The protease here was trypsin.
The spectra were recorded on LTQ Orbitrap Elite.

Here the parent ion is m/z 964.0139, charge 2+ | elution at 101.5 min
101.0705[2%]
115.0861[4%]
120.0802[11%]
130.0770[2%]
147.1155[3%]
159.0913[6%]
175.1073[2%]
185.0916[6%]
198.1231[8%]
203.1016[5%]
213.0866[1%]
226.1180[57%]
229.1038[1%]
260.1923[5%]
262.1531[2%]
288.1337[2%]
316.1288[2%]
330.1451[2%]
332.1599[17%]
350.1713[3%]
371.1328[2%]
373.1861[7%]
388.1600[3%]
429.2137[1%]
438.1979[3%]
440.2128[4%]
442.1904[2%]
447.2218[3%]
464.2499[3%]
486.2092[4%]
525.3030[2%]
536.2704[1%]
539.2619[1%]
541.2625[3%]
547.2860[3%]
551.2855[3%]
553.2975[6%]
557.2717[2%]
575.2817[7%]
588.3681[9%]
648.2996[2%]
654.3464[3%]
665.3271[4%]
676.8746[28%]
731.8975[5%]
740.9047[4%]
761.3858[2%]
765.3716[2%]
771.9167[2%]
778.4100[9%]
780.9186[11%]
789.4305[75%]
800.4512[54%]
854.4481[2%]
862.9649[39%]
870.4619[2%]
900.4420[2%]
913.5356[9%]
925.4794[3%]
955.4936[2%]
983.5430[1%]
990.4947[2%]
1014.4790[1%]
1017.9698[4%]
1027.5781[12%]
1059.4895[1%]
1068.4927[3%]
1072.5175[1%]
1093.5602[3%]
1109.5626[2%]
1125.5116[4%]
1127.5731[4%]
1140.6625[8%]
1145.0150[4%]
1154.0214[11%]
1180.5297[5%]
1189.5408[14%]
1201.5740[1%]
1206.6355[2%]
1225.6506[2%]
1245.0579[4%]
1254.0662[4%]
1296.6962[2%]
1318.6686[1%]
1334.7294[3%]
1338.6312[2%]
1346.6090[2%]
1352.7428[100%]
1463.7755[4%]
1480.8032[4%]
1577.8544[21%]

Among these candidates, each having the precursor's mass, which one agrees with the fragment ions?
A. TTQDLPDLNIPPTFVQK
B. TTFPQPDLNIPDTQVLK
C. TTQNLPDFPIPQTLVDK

B, which is TTFPQPDLNIPDTQVLK.

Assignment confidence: high
Fragment matches:
101.0705	Imm-Q
120.0802	Imm-F
175.1073	a2
185.0916	b2-H2O
198.1231	internal PQ-CO
203.1016	b2
213.0866	internal PD
226.1180	internal PQ
332.1599	b3-H2O
350.1713	b3
373.1861	internal FPQ
429.2137	b4-H2O
438.1979	internal PQPD
440.2128	internal PDLN
442.1904	internal PDTQ
447.2218	b4
541.2625	internal PDTQV
547.2860	a5
551.2855	internal PQPDL
553.2975	internal PDLNI
557.2717	b5-H2O
575.2817	b5
588.3681	y5
654.3464	internal PDTQVL
665.3271	internal PQPDLN
676.8746	y12++
731.8975	y13-H2O++
740.9047	y13++
780.9186	y14-NH3++
789.4305	y14++
800.4512	y7
854.4481	y15-NH3++
862.9649	y15++
900.4420	b8
913.5356	y8
955.4936	p-NH3++
1027.5781	y9
1109.5626	b10-H2O
1127.5731	b10
1140.6625	y10
1334.7294	y12-H2O
1352.7428	y12
1463.7755	y13-NH3
1480.8032	y13
1577.8544	y14